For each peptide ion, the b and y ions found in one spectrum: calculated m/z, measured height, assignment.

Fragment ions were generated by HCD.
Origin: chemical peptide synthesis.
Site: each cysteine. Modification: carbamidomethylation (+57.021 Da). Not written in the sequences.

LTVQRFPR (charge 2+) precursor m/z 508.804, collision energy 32
175.119 72 y1
215.139 97 b2
272.172 37 y2
352.204 11 y5^2
373.221 6 b6^2
401.738 23 y6^2
419.240 44 y3
442.266 5 b4
452.262 100 y7^2
575.341 9 y4
598.367 25 b5
703.400 8 y5
745.436 26 b6
802.468 11 y6

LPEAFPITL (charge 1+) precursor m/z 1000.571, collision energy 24
211.144 9 b2
233.150 3 y2
340.187 3 b3
411.224 10 b4
443.286 74 y4
558.292 100 b5
590.355 20 y5
655.345 9 b6
661.392 6 y6
768.429 38 b7
790.435 1 y7
869.477 30 b8
887.487 8 y8

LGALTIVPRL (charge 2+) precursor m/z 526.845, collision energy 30
171.113 30 b2
242.150 66 b3
349.732 2 y6^2
355.234 7 b4
385.256 29 y3
406.274 1 y7^2
456.282 7 b5
461.298 8 b9^2
484.324 42 y4
569.366 1 b6
597.408 55 y5
698.456 100 y6
811.540 21 y7
882.577 7 y8
921.588 1 b9
939.599 17 y9

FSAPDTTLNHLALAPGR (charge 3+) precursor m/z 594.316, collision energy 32
175.119 7 y1
235.108 19 b2
329.193 31 y3
400.230 22 y4
417.751 14 y8^2
474.772 3 y9^2
513.314 22 y5
531.314 3 y10^2
581.838 8 y11^2
584.352 52 y6
632.362 31 y12^2
689.875 25 y13^2
697.436 26 y7
738.402 100 y14^2
773.920 26 y15^2
817.436 9 y16^2
834.494 17 y8
948.537 22 y9
1061.621 9 y10
1162.669 5 y11
1263.717 3 y12